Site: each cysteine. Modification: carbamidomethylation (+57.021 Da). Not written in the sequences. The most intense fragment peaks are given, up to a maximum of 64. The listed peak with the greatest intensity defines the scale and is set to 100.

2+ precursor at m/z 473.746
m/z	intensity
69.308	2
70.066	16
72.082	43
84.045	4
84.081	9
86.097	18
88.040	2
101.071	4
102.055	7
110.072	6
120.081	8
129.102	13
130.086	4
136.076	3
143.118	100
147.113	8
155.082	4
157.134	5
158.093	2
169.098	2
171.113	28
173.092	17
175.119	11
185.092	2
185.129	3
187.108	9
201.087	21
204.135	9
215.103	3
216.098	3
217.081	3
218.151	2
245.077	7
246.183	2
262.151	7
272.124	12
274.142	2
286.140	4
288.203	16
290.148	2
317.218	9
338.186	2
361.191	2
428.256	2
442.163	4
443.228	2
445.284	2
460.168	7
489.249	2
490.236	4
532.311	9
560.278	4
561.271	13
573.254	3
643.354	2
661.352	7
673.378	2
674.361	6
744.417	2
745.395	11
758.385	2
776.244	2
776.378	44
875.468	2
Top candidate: AVDESQIGK [firm, 99%]
PTMs: none; Monoisotopic mass: 945.4767 Da; From protein: Nitrogenase iron protein (nifH, A0A3G8M8F7); Position in protein: 278-286
What each peak is:
69.308	2	?
70.066	16	?
72.082	43	Imm-V
84.045	4	Imm-E-H2O
84.081	9	Imm-K-NH3
86.097	18	Imm-L/I
88.040	2	Imm-D
101.071	4	Imm-Q
102.055	7	Imm-E
110.072	6	?
120.081	8	?
129.102	13	y1-H2O
130.086	4	y1-NH3
136.076	3	?
143.118	100	a2
147.113	8	y1
155.082	4	?
157.134	5	?
158.093	2	?
169.098	2	?
171.113	28	b2
173.092	17	?
175.119	11	?
185.092	2	?
185.129	3	?
187.108	9	y2-NH3
201.087	21	?
204.135	9	y2
215.103	3	internal-VD
216.098	3	internal-SQ
217.081	3	internal-ES
218.151	2	?
245.077	7	internal-DE
246.183	2	?
262.151	7	?
272.124	12	?
274.142	2	?
286.140	4	b3
288.203	16	?
290.148	2	?
317.218	9	y3
338.186	2	?
361.191	2	?
428.256	2	?
442.163	4	?
443.228	2	?
445.284	2	?
460.168	7	internal-DESQ
489.249	2	?
490.236	4	?
532.311	9	y5
560.278	4	?
561.271	13	?
573.254	3	?
643.354	2	?
661.352	7	y6
673.378	2	?
674.361	6	?
744.417	2	?
745.395	11	?
758.385	2	?
776.244	2	?
776.378	44	y7
875.468	2	?

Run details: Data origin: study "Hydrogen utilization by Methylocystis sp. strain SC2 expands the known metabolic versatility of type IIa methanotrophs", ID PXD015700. Species sampled: Methylocystis hydrogenophila. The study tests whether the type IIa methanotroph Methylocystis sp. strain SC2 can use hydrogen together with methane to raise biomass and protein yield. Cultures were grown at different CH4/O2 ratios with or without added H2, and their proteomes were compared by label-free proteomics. Recorded for this sample: strain: SC2; material: cells. Protein cleavage by trypsin. MS instrument: Q Exactive.